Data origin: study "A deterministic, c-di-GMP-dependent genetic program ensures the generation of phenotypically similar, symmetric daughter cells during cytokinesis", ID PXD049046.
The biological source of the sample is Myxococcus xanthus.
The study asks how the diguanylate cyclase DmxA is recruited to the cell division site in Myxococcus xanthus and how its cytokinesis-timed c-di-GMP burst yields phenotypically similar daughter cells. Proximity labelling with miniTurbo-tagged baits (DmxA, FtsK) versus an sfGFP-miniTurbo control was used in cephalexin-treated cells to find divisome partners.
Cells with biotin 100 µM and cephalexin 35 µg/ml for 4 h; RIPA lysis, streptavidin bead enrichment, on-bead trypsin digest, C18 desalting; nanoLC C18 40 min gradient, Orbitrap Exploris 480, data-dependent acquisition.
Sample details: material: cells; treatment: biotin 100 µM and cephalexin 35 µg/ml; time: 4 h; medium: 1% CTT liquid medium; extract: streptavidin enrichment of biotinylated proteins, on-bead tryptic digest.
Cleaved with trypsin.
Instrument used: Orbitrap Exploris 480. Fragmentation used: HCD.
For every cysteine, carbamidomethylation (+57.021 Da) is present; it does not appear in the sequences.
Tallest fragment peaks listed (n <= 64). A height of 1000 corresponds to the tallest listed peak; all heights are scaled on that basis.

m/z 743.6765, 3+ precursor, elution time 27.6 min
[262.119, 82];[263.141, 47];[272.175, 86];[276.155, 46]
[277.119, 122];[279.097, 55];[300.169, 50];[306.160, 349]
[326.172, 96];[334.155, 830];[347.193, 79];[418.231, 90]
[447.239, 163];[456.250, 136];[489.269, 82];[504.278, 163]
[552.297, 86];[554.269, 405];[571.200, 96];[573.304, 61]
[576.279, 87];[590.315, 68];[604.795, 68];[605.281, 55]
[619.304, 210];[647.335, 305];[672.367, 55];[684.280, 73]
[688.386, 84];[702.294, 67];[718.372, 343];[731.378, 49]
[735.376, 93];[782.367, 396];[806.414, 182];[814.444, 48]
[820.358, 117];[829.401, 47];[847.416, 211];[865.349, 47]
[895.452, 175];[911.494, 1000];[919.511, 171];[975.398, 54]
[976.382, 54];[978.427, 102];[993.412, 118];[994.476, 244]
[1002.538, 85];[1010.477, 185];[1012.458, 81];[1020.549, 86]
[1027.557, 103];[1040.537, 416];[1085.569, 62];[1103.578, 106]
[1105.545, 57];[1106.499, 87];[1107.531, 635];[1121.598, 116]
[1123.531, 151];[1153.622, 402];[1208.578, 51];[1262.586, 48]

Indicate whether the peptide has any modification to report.
No.

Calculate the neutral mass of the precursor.
2228.008 Da = 3 × (m/z − 1.00728).

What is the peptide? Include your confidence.
ENTEDIYAGIEFEAGTAAAEK
Conf.: 99%
Next best: -

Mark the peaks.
{"276.16": "y2", "347.19": "y3", "418.23": "y4", "489.27": "y5", "571.20": "b5-H2O", "590.32": "y6", "647.34": "y7", "684.28": "b6-H2O", "702.29": "b6", "718.37": "y8", "829.40": "y9-H2O", "847.42": "y9", "975.40": "b9-H2O", "976.38": "b9-NH3", "993.41": "b9", "994.48": "y10", "1106.50": "b10", "1123.53": "y11"}
Likely also present: GEGIQHLALTTPDIYDTVER [z=3] - y4 504.28, y5 619.30, b7 735.38, y6 782.37, b8 806.41, y7 895.45, y8 1010.48, b10 1020.55, y9 1107.53, b11 1121.60, y10 1208.58